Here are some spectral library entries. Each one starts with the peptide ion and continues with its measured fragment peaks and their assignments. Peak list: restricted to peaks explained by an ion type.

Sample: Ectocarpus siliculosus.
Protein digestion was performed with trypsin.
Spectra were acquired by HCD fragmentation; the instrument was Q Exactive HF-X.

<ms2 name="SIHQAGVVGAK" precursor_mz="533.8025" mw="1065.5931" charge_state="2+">
<MZ>86.097 110.072 129.102 147.113 173.128 275.171 320.170 338.182 433.745 601.363 729.424</MZ>
<y>18 61 37 37 36 23 21 25 100 29 26</y>
<annotation>"imm L/I" "imm H" "y1-H2O" "y1" "a2" "y3" "b3-H2O" "b3" "y9++" "y7" "y8"</annotation>
</ms2>
Posterior probability: 99%